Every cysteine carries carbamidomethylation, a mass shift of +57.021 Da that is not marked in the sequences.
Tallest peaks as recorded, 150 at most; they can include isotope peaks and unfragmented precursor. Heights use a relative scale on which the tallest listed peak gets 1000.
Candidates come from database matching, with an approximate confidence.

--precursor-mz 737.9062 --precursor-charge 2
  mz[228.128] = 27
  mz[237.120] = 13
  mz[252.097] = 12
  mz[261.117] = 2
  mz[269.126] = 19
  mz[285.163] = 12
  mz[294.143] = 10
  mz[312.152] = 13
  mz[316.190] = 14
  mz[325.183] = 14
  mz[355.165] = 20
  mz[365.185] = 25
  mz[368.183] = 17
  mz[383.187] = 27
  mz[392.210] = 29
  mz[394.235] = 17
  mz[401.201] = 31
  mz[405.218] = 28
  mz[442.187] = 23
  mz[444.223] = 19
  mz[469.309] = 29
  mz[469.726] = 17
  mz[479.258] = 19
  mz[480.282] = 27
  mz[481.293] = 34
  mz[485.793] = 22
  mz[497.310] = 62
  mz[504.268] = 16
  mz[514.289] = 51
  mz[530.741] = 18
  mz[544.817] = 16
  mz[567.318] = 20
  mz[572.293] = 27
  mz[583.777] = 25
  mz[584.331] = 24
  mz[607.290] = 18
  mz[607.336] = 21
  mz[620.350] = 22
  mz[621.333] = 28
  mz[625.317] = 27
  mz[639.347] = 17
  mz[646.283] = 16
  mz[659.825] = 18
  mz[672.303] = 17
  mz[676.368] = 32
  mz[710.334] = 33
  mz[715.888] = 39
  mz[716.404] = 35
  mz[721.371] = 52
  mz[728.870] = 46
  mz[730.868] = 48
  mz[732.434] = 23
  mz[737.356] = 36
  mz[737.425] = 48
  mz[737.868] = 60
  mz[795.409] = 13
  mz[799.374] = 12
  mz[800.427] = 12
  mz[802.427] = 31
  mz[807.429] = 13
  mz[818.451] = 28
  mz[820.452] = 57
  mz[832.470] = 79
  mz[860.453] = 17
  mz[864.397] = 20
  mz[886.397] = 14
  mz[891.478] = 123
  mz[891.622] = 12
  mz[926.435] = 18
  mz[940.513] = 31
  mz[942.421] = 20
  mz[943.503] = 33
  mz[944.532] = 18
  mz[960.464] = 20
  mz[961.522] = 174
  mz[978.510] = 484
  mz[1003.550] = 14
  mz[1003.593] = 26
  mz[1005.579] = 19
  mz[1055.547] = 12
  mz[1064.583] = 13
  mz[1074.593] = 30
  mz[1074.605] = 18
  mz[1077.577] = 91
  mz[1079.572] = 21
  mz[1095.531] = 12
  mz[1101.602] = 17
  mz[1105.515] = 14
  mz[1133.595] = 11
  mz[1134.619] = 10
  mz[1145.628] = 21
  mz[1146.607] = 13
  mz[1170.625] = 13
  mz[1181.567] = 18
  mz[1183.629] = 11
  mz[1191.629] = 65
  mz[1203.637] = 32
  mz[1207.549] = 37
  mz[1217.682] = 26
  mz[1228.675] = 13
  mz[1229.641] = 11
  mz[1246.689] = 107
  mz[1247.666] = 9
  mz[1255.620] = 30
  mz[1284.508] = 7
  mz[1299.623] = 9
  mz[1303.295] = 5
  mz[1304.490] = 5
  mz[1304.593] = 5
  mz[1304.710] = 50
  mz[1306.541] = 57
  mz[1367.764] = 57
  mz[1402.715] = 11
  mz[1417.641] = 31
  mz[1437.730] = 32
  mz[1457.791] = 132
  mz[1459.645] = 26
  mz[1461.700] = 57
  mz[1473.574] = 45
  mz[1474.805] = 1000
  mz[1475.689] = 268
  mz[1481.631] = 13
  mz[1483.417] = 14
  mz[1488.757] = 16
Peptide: GILNVSAVDK[hydroxyisobutyryl]STGK
ID confidence: possible, 55%
Alternatives: GILNVSAVDKSTGK[hydroxyisobutyryl] - unlikely, 35%
Protein match: Heat shock cognate 71 kDa protein (Hspa8, P63017) | Precursor neutral mass: 1473.798 Da
Peak labels, assuming the first: 392.210 -> y4 | 480.282 -> b5-NH3 | 497.310 -> b5 | 567.318 -> b6-NH3 | 584.331 -> b6 | 721.371 -> y6 | 802.427 -> y7-H2O | 820.452 -> y7 | 891.478 -> y8 | 978.510 -> y9 | 1077.577 -> y10 | 1170.625 -> b11 | 1191.629 -> y11 | 1304.710 -> y12 | 1474.805 -> prec

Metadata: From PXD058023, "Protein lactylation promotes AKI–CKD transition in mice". Sample: Mus musculus. Conditions of this sample: material: kidney. For digestion, trypsin was used. Acquisition instrument: timsTOF Pro. Multiply charged fragments may be listed at their singly charged m/z, since the data were charge-deconvoluted.